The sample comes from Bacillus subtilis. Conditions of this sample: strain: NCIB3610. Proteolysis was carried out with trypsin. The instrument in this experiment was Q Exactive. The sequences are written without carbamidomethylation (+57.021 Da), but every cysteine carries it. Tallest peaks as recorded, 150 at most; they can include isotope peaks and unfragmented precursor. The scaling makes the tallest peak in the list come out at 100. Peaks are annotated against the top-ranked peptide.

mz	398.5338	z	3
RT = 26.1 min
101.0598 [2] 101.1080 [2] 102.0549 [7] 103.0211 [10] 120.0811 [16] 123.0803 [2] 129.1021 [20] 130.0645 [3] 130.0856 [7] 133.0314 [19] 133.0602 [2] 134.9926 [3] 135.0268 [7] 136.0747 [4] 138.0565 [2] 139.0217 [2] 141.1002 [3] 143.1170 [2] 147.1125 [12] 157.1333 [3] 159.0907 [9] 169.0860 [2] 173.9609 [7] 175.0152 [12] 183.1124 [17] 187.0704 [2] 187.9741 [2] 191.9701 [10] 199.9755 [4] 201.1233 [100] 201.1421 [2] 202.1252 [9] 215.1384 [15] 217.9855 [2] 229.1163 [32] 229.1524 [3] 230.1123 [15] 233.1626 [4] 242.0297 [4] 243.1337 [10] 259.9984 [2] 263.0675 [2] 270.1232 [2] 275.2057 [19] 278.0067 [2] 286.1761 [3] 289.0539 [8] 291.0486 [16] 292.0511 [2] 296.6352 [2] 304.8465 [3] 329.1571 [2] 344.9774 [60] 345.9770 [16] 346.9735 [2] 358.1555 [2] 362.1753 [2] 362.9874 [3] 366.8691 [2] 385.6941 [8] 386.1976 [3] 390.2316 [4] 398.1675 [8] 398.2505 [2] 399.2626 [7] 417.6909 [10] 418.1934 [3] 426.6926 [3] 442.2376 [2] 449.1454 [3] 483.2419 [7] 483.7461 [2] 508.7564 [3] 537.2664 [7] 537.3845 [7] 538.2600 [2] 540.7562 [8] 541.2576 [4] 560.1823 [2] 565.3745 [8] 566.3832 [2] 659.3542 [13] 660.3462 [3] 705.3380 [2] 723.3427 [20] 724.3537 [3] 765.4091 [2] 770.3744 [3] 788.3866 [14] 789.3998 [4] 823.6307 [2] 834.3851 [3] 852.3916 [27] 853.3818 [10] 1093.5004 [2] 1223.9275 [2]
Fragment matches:
m/z 147.1125: y(1) +K
m/z 275.2057: y(2) +K
m/z 390.2316: y(3) +D
m/z 537.2664: y(4) +M[+15.9949]
m/z 723.3427: y(5) +W
m/z 362.1753: y(5)^2+
m/z 852.3916: y(6) +E
m/z 426.6926: y(6)^2+
m/z 483.2419: y(7)^2+ +I
m/z 540.7562: y(8)^2+ +D
m/z 229.1163: b(2) +LD
m/z 129.1021: y(1)-18
m/z 130.0856: y(1)-17
m/z 705.3380: y(5)-18
m/z 788.3866: y(6)-64
m/z 417.6909: y(6)-18^2+
m/z 201.1233: a(2)
m/z 358.1555: int DIE
m/z 449.1454: int WM[+15.9949]D
m/z 101.1080: immonium K
m/z 102.0549: immonium E
m/z 159.0907: immonium W
m/z 202.1252: a(2) isotope
m/z 418.1934: y(6)-18^2+ isotope
m/z 483.7461: y(7)^2+ isotope
m/z 541.2576: y(8)^2+ isotope
Peptide matches:
- LDIEWM[+15.9949]DKK | confident
Theoretical neutral mass: 1192.5798 Da; Precursor error: -0.2 ppm; Cleavages seen: 8 of 8; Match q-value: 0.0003; From protein: Acetyl-coenzyme A synthetase (acsA, P39062); Protein positions: 198-206; Taxon: Bacillus subtilis; Precursor neutral mass: 1192.580 Da; Stretches of unproven order: none